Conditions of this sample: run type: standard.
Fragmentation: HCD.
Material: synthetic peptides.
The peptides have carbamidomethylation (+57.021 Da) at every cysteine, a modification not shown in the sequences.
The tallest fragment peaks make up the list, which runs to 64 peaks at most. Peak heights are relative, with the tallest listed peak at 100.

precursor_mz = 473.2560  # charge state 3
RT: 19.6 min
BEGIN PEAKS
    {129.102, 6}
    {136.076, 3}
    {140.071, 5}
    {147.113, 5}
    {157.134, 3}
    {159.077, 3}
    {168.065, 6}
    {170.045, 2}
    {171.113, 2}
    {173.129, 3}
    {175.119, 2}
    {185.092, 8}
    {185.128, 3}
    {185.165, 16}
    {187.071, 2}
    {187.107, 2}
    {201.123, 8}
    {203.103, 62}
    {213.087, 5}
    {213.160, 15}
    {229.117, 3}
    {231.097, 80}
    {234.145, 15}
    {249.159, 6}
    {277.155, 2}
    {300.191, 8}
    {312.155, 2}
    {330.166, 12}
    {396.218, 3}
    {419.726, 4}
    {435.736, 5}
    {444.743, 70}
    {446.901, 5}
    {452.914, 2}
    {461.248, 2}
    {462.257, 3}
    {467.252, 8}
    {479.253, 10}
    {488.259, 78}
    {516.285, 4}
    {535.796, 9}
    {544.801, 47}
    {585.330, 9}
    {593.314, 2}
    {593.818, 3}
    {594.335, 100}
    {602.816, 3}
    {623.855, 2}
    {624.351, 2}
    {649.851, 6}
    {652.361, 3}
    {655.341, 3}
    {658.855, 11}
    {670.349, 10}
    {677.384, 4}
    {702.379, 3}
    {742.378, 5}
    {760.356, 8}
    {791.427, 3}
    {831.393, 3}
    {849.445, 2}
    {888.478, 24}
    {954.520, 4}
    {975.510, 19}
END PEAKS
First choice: TEVLSPNSKVESK, probability 0.99
PTMs: none; Theoretical neutral mass: 1416.7460 Da; Mass error: +0.1 ppm; Share of listed intensity explained: 86%; Cleavages seen: 10 of 12; Precursor neutral mass: 1416.746 Da; Residues whose order the peaks leave open: S8-K9, V10-E11
Labelled peaks:
| m/z | ion |
|---|---|
| 129.10 | y1-18 |
| 147.11 | y1 |
| 173.13 | internal-LS-28 |
| 185.09 | internal-SP |
| 185.17 | internal-VL-28 |
| 201.12 | internal-LS |
| 203.10 | a2 |
| 213.09 | b2-18 |
| 213.16 | internal-VL |
| 229.12 | internal-EV |
| 231.10 | b2 |
| 234.15 | y2 |
| 300.19 | internal-VLS |
| 312.16 | b3-18 |
| 330.17 | b3 |
| 396.22 | y7^2+ |
| 435.74 | y8-18^2+ |
| 444.74 | y8^2+ |
| 462.26 | y4 |
| 467.25 | precursor-18^3+ |
| 479.25 | y9-18^2+ |
| 488.26 | y9^2+ |
| 535.80 | y10-18^2+ |
| 544.80 | y10^2+ |
| 585.33 | y11-18^2+ |
| 594.34 | y11^2+ |
| 649.85 | y12-18^2+ |
| 655.34 | internal-PNSKVE |
| 658.86 | y12^2+ |
| 677.38 | y6 |
| 791.43 | y7 |
| 888.48 | y8 |
| 975.51 | y9 |